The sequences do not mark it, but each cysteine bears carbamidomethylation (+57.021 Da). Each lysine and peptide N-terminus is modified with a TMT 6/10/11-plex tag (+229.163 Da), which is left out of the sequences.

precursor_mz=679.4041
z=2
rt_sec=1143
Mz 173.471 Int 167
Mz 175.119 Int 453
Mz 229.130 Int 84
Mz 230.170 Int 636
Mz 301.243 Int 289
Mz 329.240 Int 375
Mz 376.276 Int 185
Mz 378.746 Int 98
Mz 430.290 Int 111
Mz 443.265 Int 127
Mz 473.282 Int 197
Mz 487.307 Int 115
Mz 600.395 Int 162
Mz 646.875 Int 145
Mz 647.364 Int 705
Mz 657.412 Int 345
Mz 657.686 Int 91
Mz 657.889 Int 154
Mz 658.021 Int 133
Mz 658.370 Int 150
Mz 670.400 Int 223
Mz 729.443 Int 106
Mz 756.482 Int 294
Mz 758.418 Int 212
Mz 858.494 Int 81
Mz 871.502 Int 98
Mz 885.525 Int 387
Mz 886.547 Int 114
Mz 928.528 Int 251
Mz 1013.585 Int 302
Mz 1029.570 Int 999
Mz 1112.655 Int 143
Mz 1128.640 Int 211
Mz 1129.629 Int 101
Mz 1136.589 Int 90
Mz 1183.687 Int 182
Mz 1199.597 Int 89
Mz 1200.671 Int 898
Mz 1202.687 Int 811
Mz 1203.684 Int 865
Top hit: VTGLGVEQVAR
Reliability: 99%
Alternative assignments: nothing close
Modified residues: only the fixed ones | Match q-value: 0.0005 | Residues whose order the peaks leave open: none
Ion assignments: 175.119 is y1, 229.130 is y2-NH3, 230.170 is whole tag, 301.243 is a1, 329.240 is b1, 430.290 is b2, 473.282 is y4, 487.307 is b3, 600.395 is b4, 657.412 is b5, 670.400 is precursor-H2O^2+, 756.482 is b6, 758.418 is y7, 871.502 is y8, 885.525 is b7, 928.528 is y9, 1013.585 is b8, 1029.570 is y10, 1112.655 is b9, 1183.687 is b10

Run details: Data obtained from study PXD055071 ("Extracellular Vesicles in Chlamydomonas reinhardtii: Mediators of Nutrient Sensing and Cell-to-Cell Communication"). The specimen is from Chlamydomonas reinhardtii. Sample conditions: material: extracellular vesicles from culture medium. The peptides result from digestion with trypsin. MS/MS on Orbitrap Fusion, fragmentation by HCD.